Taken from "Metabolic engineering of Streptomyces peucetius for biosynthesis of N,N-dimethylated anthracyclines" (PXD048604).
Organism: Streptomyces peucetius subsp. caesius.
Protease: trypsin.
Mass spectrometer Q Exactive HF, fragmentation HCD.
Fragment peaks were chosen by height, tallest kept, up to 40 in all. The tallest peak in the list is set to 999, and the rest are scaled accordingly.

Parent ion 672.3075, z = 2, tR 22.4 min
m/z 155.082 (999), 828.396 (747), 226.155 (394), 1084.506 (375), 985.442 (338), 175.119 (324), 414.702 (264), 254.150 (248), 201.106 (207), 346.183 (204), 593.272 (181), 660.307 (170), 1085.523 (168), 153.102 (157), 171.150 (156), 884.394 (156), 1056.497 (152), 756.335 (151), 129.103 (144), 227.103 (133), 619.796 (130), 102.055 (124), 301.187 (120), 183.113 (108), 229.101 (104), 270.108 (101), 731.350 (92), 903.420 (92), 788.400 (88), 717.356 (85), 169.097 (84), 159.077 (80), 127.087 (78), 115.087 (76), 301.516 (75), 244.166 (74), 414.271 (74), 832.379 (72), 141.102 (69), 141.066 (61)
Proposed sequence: ASEPMPAGAADGGGR, very strong
Mods: none; Formula: C53H86N18O21S; Monoisotopic mass: 1342.5936 Da; Share of listed intensity explained: 34%; Cleavages seen: 7 of 14; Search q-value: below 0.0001; Precursor neutral mass: 1342.600 Da; Order not shown by the fragments: A1-S2, P4-M5, G8-D11
What each peak is: immonium E = 102.06, b2-H2O = 141.07, b2 = 159.08, y1 = 175.12, b3-H2O = 270.11, y4 = 346.18, y10++ = 414.70, y13++ = 593.27, y8 = 660.31, y9 = 731.35, y10 = 828.40, y12 = 1056.50